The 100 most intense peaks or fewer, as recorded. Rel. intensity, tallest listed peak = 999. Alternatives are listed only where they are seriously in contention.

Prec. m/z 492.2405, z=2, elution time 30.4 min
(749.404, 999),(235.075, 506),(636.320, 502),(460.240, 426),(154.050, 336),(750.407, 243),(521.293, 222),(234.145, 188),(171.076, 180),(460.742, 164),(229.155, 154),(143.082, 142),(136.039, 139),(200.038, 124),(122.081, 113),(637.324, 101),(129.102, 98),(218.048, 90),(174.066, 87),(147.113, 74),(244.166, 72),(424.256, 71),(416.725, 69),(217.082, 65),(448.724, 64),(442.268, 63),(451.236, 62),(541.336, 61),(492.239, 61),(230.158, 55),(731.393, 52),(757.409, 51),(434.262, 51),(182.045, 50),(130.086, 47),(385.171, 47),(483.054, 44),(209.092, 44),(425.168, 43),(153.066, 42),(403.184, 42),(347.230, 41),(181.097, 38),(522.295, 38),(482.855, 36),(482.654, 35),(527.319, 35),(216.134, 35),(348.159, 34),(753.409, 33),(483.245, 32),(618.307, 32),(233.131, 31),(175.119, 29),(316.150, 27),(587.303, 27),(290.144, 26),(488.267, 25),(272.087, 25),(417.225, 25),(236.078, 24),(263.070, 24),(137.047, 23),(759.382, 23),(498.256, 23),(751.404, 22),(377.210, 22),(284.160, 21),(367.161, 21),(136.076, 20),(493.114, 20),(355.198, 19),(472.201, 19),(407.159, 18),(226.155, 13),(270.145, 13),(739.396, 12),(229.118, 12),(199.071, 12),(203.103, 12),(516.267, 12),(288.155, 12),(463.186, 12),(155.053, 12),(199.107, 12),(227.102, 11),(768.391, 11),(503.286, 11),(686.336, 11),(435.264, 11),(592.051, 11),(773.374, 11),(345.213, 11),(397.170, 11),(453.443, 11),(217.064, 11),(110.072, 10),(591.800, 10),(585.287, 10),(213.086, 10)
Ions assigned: y1 (147.113) | y2 (234.145) | y3 (347.230) | y4 (434.262) | y5 (521.293) | y6 (636.320) | y7 (749.404) | y8++ (448.724) | b2 (235.075) | b3 (348.159) | b4 (463.186) | y1-H2O (129.102) | y1-NH3 (130.086) | y2-H2O (216.134) | y5-H2O (503.286) | y6-H2O (618.307) | y7-H2O (731.393) | y8-CH4SO++ (416.725) | b2-CH4SO (171.076) | b2-H2O (217.064) | b3-CH4SO (284.160) | b7-CH4SO (686.336) | precursor-CH4SO++ (460.240) | precursor++ (492.239) | int ID (229.118) | int SSL-H2O (270.145) | int SSL (288.155) | int IDS (316.150) | int IDSS (403.184) | b2 13C (236.078) | y8-CH4SO++ 13C (417.225) | y4 13C (435.264) | precursor-CH4SO++ 13C (460.742) | y5 13C (522.295) | y6 13C (637.324) | y7 13C (750.407) | y7 13C2 (751.404)
Peptide: SM[Oxidation]IDSSLSK (99%)
Elemental formula: C39H70N10O17S
Theoretical neutral mass: 982.4641 Da
Error: +2.4 ppm
Protein's organism: Homo sapiens
Residues the ladder does not order: none

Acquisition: The specimen is from Homo sapiens. The data were collected using HCD fragmentation.